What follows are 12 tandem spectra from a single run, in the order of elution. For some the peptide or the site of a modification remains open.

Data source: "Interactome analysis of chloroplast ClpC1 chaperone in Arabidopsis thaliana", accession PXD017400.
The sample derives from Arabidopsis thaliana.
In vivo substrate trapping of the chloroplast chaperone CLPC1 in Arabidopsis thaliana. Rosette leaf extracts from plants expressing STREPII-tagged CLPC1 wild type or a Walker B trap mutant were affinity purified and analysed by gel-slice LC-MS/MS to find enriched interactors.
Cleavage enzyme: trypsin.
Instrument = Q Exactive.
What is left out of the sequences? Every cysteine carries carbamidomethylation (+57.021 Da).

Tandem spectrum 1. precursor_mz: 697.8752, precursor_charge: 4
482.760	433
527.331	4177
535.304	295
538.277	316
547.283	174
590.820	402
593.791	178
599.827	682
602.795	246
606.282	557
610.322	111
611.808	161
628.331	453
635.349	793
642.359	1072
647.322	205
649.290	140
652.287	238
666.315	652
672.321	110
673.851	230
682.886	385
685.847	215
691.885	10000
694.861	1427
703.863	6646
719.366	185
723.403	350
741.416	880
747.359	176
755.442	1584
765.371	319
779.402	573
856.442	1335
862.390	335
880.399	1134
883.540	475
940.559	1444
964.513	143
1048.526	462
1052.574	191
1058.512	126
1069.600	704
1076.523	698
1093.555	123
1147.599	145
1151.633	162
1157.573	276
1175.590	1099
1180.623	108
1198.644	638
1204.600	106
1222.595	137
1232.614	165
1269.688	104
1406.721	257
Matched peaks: -
Hits: unknown

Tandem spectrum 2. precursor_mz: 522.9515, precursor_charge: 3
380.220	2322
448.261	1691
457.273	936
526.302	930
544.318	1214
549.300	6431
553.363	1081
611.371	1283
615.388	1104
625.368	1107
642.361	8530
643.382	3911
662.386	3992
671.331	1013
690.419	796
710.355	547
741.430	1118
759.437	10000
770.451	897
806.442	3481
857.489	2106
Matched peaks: -
Hits: unassigned

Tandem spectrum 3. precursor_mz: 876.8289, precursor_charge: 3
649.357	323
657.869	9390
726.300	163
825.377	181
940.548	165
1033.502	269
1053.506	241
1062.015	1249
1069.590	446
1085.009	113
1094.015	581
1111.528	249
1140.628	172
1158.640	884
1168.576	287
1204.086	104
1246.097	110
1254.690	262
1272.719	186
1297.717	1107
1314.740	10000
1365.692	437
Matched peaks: -
Hits: not identified

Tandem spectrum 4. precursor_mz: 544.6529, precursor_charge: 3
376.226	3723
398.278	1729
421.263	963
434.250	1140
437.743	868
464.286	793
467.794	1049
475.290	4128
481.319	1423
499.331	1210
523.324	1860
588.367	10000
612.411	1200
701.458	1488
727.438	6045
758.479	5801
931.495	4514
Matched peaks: y4 = 475.290; y5 = 588.367; y6 = 701.458; b8 = 931.495
Hits:
1) M(ox)KKSIETPLLLNTK	uncertain

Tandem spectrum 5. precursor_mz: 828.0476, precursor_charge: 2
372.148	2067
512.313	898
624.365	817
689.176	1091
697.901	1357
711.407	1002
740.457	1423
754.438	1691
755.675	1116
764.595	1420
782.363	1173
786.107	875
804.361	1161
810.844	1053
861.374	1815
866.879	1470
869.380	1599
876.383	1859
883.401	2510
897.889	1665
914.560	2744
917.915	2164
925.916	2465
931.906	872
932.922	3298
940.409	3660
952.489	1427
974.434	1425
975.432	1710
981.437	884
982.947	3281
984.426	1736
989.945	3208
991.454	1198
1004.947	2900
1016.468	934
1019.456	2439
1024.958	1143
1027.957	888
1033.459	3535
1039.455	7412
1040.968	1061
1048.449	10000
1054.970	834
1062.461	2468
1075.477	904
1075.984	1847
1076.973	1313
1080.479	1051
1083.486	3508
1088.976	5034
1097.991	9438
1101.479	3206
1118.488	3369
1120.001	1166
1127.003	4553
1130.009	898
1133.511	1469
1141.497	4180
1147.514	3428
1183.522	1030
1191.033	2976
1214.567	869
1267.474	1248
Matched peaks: -
Hits: no reliable match

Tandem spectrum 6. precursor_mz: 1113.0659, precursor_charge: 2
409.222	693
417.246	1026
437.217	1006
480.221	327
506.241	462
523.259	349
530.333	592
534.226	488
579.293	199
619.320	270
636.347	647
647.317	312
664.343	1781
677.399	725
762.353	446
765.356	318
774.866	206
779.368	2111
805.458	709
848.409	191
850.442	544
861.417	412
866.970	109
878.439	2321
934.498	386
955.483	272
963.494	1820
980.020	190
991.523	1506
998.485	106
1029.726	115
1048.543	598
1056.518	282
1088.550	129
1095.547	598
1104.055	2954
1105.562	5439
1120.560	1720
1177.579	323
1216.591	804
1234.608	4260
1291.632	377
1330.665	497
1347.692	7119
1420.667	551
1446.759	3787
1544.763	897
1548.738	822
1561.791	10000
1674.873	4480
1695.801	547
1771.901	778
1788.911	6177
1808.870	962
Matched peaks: -
Hits: no reliable match

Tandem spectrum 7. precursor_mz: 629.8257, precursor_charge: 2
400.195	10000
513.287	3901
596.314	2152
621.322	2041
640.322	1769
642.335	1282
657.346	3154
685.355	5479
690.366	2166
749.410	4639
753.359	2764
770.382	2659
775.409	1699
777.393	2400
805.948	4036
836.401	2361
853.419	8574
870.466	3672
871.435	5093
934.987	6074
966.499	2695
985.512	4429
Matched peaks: -
Hits: no confident match

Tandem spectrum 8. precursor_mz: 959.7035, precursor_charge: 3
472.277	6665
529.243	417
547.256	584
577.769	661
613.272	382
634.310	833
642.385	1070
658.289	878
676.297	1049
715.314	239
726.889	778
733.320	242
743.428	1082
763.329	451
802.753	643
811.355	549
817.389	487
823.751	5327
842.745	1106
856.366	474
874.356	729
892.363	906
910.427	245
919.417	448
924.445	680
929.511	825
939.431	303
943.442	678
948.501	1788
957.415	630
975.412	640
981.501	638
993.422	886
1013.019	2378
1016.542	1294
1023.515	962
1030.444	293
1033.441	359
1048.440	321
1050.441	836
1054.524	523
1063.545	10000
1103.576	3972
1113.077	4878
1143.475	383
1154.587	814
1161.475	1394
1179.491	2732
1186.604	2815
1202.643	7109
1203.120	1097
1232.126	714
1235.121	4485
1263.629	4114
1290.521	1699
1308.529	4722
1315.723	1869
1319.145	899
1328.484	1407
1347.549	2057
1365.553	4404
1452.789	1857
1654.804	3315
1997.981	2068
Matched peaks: -
Hits: unidentified
Seems to contain ions of: EMSKAESETGEEGPM(ox)VTESDIQHIVSSWTGIPVEK/4 at m/z 959.20, with y4 = 472.277; b5 = 547.256; y6 = 642.385; b6 = 676.297; y7 = 743.428; b7 = 763.329; y8 = 929.511; b9 = 993.422; y9 = 1016.542; b10 = 1050.441; y10 = 1103.576; b11 = 1179.491; y11 = 1202.643; b12 = 1308.529; y12 = 1315.723; b13 = 1365.553; y13 = 1452.789

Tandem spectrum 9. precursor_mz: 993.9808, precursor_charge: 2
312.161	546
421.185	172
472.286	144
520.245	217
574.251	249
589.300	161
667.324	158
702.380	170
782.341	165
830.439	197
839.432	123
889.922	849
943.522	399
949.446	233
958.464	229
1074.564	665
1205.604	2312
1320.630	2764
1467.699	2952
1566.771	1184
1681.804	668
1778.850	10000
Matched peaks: y5 = 589.300; y6 = 702.380; y7 = 830.439; y8 = 943.522; y9 = 1074.564; y10 = 1205.604; b4 = 421.185; b6 = 667.324; y16-NH3^2 = 949.446
Hits:
1) AHPDVFNMMLQILEDGR selected as M+1	probable
Monoisotopic mass: 1984.9499 Da
Order not fixed by the main ion series: A1-D4, V5-F6, L13-R17

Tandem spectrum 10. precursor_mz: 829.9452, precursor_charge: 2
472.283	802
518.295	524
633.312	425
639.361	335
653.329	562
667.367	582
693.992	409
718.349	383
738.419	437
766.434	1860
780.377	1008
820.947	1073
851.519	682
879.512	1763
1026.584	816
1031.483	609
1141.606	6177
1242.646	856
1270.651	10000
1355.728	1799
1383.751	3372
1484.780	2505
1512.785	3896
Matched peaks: -
Hits: no peptide assigned

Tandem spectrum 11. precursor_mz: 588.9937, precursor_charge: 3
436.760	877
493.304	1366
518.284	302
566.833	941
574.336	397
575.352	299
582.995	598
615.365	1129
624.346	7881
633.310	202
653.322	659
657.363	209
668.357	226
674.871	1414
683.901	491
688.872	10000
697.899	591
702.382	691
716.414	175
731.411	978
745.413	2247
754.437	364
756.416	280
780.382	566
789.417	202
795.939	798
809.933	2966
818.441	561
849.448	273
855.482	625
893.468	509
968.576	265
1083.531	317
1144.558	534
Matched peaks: -
Hits: unknown

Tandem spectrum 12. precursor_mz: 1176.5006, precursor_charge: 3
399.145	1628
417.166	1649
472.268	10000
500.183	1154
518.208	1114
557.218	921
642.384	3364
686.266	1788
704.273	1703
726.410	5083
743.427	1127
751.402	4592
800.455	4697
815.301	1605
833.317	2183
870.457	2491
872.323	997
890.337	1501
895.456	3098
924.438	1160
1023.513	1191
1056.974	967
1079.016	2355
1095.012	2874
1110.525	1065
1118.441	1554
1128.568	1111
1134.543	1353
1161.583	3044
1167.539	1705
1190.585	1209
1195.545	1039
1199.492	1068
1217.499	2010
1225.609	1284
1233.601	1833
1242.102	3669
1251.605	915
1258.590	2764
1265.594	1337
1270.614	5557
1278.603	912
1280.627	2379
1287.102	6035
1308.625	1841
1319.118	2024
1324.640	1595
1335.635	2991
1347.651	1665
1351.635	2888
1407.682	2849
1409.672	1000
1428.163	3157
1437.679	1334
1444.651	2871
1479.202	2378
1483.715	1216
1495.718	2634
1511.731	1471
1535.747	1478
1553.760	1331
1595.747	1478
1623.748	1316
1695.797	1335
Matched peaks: -
Hits: no confident match